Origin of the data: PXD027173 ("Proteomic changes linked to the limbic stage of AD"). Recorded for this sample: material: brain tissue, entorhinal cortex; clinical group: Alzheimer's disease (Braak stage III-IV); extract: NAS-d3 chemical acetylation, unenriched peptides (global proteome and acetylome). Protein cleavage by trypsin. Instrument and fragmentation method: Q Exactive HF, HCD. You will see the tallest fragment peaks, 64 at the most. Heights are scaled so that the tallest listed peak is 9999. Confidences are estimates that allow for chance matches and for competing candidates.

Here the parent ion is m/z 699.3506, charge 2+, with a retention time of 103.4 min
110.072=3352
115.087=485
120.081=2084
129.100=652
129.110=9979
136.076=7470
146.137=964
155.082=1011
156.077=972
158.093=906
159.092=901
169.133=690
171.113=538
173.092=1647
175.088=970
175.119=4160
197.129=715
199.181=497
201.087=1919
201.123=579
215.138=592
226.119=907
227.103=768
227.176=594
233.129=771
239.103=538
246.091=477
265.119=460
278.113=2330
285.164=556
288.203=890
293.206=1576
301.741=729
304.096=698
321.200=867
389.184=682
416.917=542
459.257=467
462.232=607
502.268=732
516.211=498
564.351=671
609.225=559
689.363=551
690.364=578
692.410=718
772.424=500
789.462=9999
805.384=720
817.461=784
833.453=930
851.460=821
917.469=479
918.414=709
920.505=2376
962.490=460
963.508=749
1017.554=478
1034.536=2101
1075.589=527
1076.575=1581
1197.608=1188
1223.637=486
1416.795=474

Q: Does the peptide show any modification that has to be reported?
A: No.

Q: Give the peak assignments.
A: 789.462 y6 | 136.076 imm(Y) | 175.119 y1 | 920.505 y7 | 278.113 YN internal | 1034.536 y8 | 201.087 b2 | 173.092 a2 | 1197.608 y9 | 226.119 PQ internal | 158.093 y1-NH3 | 288.203 y2 | 502.268 PQYI internal | 692.410 y5 | 389.184 PQY internal | 564.351 y4 | 227.176 IL internal | 199.181 IL-CO internal | 246.091 NM internal

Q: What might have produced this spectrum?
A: AEYNMPQYILR
Confidence in the match: confident

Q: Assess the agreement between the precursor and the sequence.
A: theoretical_mz=699.3477; error=+4.1 ppm.

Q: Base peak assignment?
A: The peak at m/z 789.462 comes from y6, that is, the last 6 residues (PQYILR), charge 1+.